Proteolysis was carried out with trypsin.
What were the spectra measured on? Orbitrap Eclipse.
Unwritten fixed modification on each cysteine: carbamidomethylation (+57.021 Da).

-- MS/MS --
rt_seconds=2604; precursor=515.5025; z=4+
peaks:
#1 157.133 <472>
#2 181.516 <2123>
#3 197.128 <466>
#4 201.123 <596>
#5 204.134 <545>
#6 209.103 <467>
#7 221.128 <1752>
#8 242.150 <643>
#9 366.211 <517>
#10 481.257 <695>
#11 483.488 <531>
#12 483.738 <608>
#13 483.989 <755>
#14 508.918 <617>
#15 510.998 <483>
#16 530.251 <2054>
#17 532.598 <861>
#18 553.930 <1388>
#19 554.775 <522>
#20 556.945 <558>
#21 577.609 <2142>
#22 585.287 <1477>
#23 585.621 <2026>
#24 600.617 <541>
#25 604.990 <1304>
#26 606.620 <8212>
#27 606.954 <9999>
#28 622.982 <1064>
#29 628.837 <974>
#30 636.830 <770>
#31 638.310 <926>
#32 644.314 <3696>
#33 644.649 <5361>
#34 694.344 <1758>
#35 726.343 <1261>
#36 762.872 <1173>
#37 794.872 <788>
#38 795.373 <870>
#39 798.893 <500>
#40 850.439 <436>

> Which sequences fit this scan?
1) GALSAAHDEVM[Oxidation]TEAERLSR (confidence 0.99)

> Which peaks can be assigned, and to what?
242.150  b3
366.211  y6^2
481.257  y8^2
483.488  y17^4
483.738  y17^4 isotope
483.989  y17^4 2nd isotope
510.998  parent-18^4
530.251  y13^3
553.930  y14^3
554.775  y9^2
577.609  y15^3
606.620  y16^3
606.954  y16^3 isotope
644.314  y17^3
644.649  y17^3 isotope
694.344  y12-64^2
726.343  y12^2
762.872  y13-64^2
794.872  y13^2
795.373  y13^2 isotope